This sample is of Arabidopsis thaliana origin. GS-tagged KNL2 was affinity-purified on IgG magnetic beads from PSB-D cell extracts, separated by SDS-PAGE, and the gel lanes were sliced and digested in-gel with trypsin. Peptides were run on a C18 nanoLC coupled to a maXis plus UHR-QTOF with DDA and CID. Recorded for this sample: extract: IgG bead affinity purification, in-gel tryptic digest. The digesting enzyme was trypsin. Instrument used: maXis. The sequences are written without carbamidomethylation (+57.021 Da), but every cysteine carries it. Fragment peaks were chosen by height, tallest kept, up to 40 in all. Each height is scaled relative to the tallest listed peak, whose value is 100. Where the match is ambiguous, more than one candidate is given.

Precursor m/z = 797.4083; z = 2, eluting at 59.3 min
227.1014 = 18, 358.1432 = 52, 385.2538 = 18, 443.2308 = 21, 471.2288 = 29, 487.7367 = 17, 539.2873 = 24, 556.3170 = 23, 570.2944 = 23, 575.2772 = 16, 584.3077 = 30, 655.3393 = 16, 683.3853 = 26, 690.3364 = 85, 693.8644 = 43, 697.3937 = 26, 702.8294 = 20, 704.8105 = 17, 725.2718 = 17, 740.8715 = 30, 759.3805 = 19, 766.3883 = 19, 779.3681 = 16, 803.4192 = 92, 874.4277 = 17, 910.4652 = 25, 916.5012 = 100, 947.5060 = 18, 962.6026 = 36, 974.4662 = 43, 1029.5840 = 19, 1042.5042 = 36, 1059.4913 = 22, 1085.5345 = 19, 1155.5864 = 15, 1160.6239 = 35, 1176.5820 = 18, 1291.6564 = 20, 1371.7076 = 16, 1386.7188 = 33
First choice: LPNNLFEMSYPLR
Match probability: 0.90
Also possible: nothing close
Modified residues: none
Chemical formula: C73H112N18O20S
Monoisotopic mass: 1592.8021 Da
Intensity explained: 10%
Backbone bonds with an ion: 5 of 12
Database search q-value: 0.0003
Precursor neutral mass: 1592.802 Da
Order not shown by the fragments: P2-N4, F6-E7, M8-Y10, P11-R13
Matched peaks:
227.1014 = 18 [?], 358.1432 = 52 [?], 385.2538 = 18 [y3], 443.2308 = 21 [?], 471.2288 = 29 [?], 487.7367 = 17 [?], 539.2873 = 24 [?], 556.3170 = 23 [?], 570.2944 = 23 [?], 575.2772 = 16 [?], 584.3077 = 30 [?], 655.3393 = 16 [?], 683.3853 = 26 [?], 690.3364 = 85 [?], 693.8644 = 43 [?], 697.3937 = 26 [?], 702.8294 = 20 [?], 704.8105 = 17 [?], 725.2718 = 17 [?], 740.8715 = 30 [y12(2+)], 759.3805 = 19 [?], 766.3883 = 19 [y6], 779.3681 = 16 [?], 803.4192 = 92 [?], 874.4277 = 17 [?], 910.4652 = 25 [?], 916.5012 = 100 [?], 947.5060 = 18 [?], 962.6026 = 36 [?], 974.4662 = 43 [?], 1029.5840 = 19 [?], 1042.5042 = 36 [y8], 1059.4913 = 22 [?], 1085.5345 = 19 [?], 1155.5864 = 15 [y9], 1160.6239 = 35 [?], 1176.5820 = 18 [?], 1291.6564 = 20 [?], 1371.7076 = 16 [?], 1386.7188 = 33 [?]